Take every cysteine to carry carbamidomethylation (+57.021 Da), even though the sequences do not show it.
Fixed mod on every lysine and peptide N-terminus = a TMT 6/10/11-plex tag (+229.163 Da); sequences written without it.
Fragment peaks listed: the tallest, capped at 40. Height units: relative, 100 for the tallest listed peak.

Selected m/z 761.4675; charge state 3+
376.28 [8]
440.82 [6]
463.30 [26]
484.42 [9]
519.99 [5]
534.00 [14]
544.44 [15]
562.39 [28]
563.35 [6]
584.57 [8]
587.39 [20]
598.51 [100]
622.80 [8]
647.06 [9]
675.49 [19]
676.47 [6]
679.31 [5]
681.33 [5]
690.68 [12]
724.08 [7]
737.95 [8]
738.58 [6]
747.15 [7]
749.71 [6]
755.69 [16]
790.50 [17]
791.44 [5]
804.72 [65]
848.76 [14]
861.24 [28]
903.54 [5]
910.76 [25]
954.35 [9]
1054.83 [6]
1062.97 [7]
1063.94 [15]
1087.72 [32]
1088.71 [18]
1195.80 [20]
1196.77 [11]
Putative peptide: KPPVSVEPSLDIVSK
Certainty: 99%
Precursor error: -2.6 ppm
Explained intensity: 89%
Cleavages seen: 12 of 14
Source protein: Ribosome-binding protein 1 (Rrbp1, F1M853)
Measured neutral mass: 2281.381 Da
Labelled peaks: 376.28 (y1), 440.82 (b4 2+), 463.30 (y2), 484.42 (b5 2+), 534.00 (b6 2+), 544.44 (y8 2+), 562.39 (y3), 563.35 (y3 isotope), 587.39 (b1), 598.51 (b7 2+), 647.06 (b8 2+), 675.49 (y4), 676.47 (y4 isotope), 681.33 (b9-H2O 2+), 690.68 (b9 2+), 737.95 (b10-H2O 2+), 747.15 (b10 2+), 755.69 (parent-H2O 3+), 790.50 (y5), 791.44 (y5 isotope), 804.72 (b11 2+), 848.76 (y14 2+), 861.24 (b12 2+), 903.54 (y6), 910.76 (b13 2+), 954.35 (b14 2+), 1087.72 (y8), 1088.71 (y8 isotope), 1195.80 (b7), 1196.77 (b7 isotope)

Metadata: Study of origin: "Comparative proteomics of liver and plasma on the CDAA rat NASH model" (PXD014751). The sample originates from Rattus norvegicus. Sample conditions: strain: Han Wistar (RjHan:WI); time: 12 weeks on diet; diet: CDAA and CSAA animals mixed in one TMT plex. The sample was digested using trypsin. Acquired on Orbitrap Fusion Lumos with CID. Expect fragment mass errors of up to 0.5 m/z.